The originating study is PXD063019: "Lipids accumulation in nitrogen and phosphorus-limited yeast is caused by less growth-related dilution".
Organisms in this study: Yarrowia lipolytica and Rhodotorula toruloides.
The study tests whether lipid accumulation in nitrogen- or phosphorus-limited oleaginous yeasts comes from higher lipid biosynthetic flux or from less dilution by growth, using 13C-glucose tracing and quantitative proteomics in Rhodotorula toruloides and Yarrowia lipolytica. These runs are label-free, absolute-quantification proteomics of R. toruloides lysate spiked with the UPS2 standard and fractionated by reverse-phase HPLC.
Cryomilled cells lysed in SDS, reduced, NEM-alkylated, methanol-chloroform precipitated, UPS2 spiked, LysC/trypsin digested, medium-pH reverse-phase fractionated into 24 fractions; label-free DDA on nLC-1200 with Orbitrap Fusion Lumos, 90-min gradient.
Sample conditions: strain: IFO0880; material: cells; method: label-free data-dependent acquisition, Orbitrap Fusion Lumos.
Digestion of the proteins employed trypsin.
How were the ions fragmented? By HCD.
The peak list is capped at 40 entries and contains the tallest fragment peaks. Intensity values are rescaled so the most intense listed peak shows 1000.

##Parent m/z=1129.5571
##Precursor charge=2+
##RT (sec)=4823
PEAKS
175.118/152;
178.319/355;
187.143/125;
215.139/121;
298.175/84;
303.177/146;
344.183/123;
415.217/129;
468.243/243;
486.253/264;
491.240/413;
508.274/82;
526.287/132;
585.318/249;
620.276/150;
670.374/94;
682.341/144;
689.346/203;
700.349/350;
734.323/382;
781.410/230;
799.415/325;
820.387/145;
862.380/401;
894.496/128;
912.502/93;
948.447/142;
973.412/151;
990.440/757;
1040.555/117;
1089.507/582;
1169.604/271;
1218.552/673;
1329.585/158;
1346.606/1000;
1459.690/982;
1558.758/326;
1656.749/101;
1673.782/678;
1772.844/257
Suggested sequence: TLEAAVDVLQEVQQNEGMQR
Conf.: very strong, 99%
PTMs: none; Precursor mass error: -0.5 ppm; Explained intensity: 89%; Cleavages seen: 17 of 19; Protein match: GPI biosynthesis protein family Pig-F-domain containing protein (FGENESH: predicted gene_1.499, A0A0K3C735); Position in protein: 318-337; Observed mass: 2257.100 Da; Stretches of unproven order: T1-L2, G17-M18
Fragment assignments: 175.118 (y1) | 187.143 (a2) | 215.139 (b2) | 303.177 (y2) | 344.183 (b3) | 415.217 (b4) | 468.243 (b5-H2O) | 486.253 (b5) | 491.240 (y4) | 585.318 (b6) | 620.276 (y5) | 682.341 (b7-H2O) | 700.349 (b7) | 734.323 (y6) | 781.410 (b8-H2O) | 799.415 (b8) | 862.380 (y7) | 894.496 (b9-H2O) | 912.502 (b9) | 973.412 (y8-NH3) | 990.440 (y8) | 1040.555 (b10) | 1089.507 (y9) | 1169.604 (b11) | 1218.552 (y10) | 1329.585 (y11-NH3) | 1346.606 (y11) | 1459.690 (y12) | 1558.758 (y13) | 1656.749 (y14-NH3) | 1673.782 (y14) | 1772.844 (y15)